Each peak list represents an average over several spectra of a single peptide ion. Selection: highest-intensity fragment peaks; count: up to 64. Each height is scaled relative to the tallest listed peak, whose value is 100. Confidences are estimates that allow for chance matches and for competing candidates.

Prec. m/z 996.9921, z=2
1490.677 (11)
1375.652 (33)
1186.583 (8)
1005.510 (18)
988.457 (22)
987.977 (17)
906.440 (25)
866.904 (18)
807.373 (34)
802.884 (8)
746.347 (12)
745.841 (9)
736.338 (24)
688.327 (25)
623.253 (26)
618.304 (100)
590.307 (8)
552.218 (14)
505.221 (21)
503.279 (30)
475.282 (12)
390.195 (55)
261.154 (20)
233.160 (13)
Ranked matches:
* LFEIDPDGTVVALADMMR	99%
Calculated mass: 1991.9696 Da
Intensity explained: 95%
Cleavages seen: 10 of 17
Order not shown by the fragments: L1-F2, P6-T9, D15-R18
Ions assigned: {"a2": 233.160, "b2": 261.154, "b3": 390.195, "a4": 475.282, "b4": 503.279, "internal-FEID": 505.221, "y4": 552.218, "a5": 590.307, "b5": 618.304, "y5": 623.253, "y13++": 688.327, "y6": 736.338, "y14++": 745.841, "y14++ iso1": 746.347, "y7": 807.373, "y16++": 866.904, "y8": 906.440, "precursor-H2O++": 987.977, "y9": 1005.510, "b11": 1186.583, "y13": 1375.652, "y14": 1490.677}

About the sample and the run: Source species: Zea mays. Fragmentation was done with CID.